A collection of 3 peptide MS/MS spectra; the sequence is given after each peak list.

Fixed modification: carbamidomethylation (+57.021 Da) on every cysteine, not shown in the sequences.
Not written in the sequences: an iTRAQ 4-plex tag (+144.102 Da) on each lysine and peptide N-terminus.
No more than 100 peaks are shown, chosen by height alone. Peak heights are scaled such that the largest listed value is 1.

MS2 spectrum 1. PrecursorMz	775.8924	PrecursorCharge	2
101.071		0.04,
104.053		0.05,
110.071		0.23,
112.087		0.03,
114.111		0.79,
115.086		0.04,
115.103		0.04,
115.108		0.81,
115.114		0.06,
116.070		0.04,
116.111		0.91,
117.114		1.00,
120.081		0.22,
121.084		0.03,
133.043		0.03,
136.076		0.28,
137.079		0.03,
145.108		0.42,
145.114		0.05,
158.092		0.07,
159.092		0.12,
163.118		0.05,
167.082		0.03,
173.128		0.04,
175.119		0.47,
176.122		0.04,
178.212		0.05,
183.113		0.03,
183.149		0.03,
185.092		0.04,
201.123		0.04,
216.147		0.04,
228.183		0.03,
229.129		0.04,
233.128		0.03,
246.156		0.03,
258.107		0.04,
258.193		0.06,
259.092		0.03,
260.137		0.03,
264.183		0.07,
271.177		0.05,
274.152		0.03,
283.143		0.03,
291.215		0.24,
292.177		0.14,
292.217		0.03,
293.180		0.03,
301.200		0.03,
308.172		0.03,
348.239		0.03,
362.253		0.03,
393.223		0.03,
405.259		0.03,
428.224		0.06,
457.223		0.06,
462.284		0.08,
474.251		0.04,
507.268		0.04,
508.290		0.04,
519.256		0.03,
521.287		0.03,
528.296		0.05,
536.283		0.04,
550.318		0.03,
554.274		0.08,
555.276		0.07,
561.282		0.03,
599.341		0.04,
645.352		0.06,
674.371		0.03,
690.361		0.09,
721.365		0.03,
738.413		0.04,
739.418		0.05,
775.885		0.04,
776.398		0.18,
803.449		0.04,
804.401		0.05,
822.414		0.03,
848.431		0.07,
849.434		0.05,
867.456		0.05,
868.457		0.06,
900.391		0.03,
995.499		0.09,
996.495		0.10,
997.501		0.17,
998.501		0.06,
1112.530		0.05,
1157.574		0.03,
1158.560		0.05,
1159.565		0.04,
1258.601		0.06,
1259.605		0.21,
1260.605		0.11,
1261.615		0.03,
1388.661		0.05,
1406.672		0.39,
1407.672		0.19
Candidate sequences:
  FTYFSSLSPMAR, confident, 99%
Modifications: only the fixed ones | Precursor error: -1.2 ppm | Share of listed intensity explained: 62% | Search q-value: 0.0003 | Source protein: Uncharacterized protein C1orf198 homolog (Q8C3W1) | Taxon: Mus musculus
Peak labels:
Imm-M 104.053
Imm-R-NH3 112.087
reporter 114.111
reporter 115.103
reporter 115.108
reporter 115.114
reporter 116.111
reporter 117.114
Imm-F 120.081
Imm-F iso1 121.084
Imm-Y 136.076
Imm-Y iso1 137.079
tag ion 145.108
y1-NH3 158.092
y1 175.119
y1 iso1 176.122
y2-NH3 229.129
y2 246.156
a1 264.183
b1 292.177
b1 iso1 293.180
b2 393.223
y4-NH3 457.223
y4 474.251
a3 528.296
y5 561.282
y6 674.371
y8 848.431
y8 iso1 849.434
y9 995.499
y9 iso1 996.495
y10 1158.560
y10 iso1 1159.565
y11 1259.605
y11 iso1 1260.605
y11 iso2 1261.615

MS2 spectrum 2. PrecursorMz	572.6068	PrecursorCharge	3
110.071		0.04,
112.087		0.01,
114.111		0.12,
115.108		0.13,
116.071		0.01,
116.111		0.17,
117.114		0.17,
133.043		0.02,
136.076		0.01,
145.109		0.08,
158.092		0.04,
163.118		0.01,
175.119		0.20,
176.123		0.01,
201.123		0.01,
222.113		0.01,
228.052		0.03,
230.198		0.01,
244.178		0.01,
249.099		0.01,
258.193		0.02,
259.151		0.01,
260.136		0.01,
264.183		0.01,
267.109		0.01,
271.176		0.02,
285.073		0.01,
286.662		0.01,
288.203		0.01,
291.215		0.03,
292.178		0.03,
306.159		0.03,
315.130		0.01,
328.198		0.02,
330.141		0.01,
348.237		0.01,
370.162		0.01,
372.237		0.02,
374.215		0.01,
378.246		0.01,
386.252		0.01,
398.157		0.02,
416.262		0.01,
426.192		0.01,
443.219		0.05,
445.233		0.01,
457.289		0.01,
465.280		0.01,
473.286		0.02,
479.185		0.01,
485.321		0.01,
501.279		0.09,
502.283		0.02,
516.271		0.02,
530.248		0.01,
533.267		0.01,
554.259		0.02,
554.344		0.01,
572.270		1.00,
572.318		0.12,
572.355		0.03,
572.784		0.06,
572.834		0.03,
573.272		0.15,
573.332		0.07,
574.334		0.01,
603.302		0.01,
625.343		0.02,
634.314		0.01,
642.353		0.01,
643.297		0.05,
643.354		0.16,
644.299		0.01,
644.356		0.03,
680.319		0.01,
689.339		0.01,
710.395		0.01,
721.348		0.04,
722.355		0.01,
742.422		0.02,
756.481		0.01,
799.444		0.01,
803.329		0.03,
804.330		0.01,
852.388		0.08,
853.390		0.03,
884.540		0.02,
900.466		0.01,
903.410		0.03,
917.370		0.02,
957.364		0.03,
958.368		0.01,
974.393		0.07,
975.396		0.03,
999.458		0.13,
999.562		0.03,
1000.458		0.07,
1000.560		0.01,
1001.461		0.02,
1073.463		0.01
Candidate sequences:
  LNEAAVGNCAEHMR, confident, 99%
Modifications: only the fixed ones | Precursor error: -0.9 ppm | Share of listed intensity explained: 42% | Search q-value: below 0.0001 | Source protein: Coiled-coil-helix-coiled-coil-helix domain-containing protein 5 (Chchd5, Q9CQP3) | Taxon: Mus musculus
Peak labels:
Imm-H 110.071
Imm-R-NH3 112.087
reporter 114.111
reporter 115.108
reporter 116.111
reporter 117.114
Imm-C(cam) 133.043
tag ion 145.109
y1-NH3 158.092
y1 175.119
y1 iso1 176.123
y3^2 222.113
a1 230.198
int(EH-H2O) 249.099
b1 258.193
int(EH) 267.109
y2 306.159
int(NEA) 315.130
b2 372.237
y3-NH3 426.192
y3 443.219
a3 473.286
y8-NH3^2 479.185
b3 501.279
b3 iso1 502.283
b5-H2O 625.343
y5 643.297
b5 643.354
y5 iso1 644.299
b5 iso1 644.356
b6 742.422
b7 799.444
y6 803.329
y6 iso1 804.330
y7 917.370
y8-NH3 957.364
y8-NH3 iso1 958.368
y8 974.393
y8 iso1 975.396
y9 1073.463

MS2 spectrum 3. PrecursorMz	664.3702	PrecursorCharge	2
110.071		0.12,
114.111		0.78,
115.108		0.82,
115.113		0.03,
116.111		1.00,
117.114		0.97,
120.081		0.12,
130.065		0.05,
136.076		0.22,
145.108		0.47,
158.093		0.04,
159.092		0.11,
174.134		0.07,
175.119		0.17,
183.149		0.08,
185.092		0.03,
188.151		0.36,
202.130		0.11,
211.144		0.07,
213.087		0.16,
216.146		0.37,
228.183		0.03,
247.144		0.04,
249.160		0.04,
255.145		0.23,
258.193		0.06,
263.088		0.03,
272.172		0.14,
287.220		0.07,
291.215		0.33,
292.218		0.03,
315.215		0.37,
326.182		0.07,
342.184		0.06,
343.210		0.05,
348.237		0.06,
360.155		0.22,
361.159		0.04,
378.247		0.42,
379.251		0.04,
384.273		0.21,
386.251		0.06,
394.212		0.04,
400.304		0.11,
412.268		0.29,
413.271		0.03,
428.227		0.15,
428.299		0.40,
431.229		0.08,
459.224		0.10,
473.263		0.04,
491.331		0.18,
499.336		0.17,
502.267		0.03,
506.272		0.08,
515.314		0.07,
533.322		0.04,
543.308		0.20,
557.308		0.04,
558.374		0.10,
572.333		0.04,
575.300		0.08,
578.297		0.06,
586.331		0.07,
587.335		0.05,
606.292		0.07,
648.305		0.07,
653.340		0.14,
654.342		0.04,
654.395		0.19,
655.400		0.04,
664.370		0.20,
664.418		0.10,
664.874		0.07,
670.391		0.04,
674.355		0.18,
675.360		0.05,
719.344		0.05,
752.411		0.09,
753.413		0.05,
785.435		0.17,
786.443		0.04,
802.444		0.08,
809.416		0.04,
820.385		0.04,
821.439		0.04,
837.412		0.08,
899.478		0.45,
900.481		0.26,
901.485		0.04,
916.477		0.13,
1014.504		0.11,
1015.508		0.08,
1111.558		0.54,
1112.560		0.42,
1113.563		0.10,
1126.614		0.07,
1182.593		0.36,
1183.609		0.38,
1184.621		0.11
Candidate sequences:
  GPLMMYISK, confident, 99%
Modifications: only the fixed ones | Precursor error: -1.9 ppm | Share of listed intensity explained: 47% | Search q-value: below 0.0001 | Source protein: Elongation factor 2 (Eef2, P58252) | Taxon: Mus musculus
Peak labels:
reporter 114.111
reporter 115.108
reporter 115.113
reporter 116.111
reporter 117.114
Imm-Y 136.076
tag ion 145.108
a1 174.134
b1 202.130
y1 291.215
y1 iso1 292.218
int(PLM) 342.184
y2 378.247
y2 iso1 379.251
a3 384.273
b3 412.268
b3 iso1 413.271
y3 491.331
a4 515.314
b4 543.308
y4 654.395
y4 iso1 655.400
prec^2 664.370
prec^2 iso1 664.874
b5 674.355
b5 iso1 675.360
y5 785.435
y5 iso1 786.443
a6 809.416
b6 837.412
y6 916.477
y8 1126.614

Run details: Species: Mus musculus. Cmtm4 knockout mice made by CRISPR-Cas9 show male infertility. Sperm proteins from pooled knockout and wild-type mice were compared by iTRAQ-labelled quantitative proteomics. Experimental condition: material: sperm; itraq mix: Cmtm4 knockout and wild type. For digestion, trypsin was used. Spectrometer: Q Exactive.